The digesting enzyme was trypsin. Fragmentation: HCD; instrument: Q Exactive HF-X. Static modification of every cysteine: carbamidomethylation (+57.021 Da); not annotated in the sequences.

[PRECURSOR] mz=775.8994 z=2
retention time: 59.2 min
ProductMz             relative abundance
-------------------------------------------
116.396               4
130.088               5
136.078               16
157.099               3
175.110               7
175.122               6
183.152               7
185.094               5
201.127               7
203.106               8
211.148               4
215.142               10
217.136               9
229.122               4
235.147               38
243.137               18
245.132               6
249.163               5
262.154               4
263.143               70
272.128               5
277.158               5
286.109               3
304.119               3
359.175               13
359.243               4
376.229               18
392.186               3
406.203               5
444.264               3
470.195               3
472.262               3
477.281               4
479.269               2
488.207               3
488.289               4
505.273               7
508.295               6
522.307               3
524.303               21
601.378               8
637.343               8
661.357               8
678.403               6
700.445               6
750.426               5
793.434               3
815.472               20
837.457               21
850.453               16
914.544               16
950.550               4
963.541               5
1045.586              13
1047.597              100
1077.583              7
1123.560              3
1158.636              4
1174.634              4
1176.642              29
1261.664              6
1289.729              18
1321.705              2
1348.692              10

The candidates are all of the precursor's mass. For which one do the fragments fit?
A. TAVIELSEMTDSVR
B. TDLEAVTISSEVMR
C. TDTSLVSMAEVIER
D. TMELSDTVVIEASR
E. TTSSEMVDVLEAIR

Option E, TTSSEMVDVLEAIR.

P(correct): 0.99
Peak annotations:
ion	m/z
a2+	175.11
y1+	175.12
b2-H2O+	185.09
b2+	203.11
b3-H2O+	272.13
y3+	359.24
b5-H2O+	488.21
y4+	488.29
y5+	601.38
y6+	700.45
y7+	815.47
y8+	914.54
y9+	1045.59
y10+	1174.63
y11+	1261.66
y12+	1348.69
Likely also present: VYIEPISLEFVSR/2 at m/z 776.44, with y2+ 262.15, b2+ 263.14, b3+ 376.23, b4+ 505.27, y4+ 508.30, y5+ 637.34, y6+ 750.43, y7+ 837.46, y8+ 950.55, y9+ 1047.60, y10+ 1176.64, y11+ 1289.73